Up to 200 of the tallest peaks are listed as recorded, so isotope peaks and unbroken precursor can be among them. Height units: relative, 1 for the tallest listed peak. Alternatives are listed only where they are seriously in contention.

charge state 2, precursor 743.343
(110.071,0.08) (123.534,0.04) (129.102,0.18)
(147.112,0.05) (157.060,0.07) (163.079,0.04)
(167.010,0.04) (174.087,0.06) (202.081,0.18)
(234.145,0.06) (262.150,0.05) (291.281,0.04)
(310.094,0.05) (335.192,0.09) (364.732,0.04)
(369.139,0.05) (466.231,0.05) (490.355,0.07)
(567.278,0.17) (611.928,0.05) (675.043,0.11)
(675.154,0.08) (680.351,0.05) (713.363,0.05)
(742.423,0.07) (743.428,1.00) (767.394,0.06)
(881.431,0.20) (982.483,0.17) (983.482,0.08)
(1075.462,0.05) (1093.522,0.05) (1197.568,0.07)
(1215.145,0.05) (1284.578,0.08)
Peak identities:
881.431 → y(8)
202.081 → b(2)
129.102 → y(1)-18
567.278 → y(5)
982.483 → y(9)
335.192 → y(3)
983.482 → y(9)+i
1197.568 → y(11)
767.394 → y(7)
234.145 → y(2)
174.087 → a(2)
1093.522 → y(10)-17
147.112 → y(1)
466.231 → y(4)
Candidate sequences:
#1 NSSSQTNSITMTSK (0.99)
Modified residues: none
Elemental formula: C57H100N18O26S
Bond coverage: 10 of 13
From protein: GPR139 (MEDL_64459, A0A8S3V6C1)
Protein positions: 388-401

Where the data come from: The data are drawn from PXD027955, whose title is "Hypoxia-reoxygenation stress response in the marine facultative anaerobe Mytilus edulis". organism=Mytilus edulis. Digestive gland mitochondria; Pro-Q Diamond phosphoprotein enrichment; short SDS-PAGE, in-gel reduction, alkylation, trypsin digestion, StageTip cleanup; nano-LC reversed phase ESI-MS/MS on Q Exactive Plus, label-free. The sample: material: digestive gland mitochondria; extract: phosphoprotein enrichment; treatment: hypoxia-reoxygenation (10 min anoxia, 15 min reoxygenation). The proteins underwent trypsin digestion.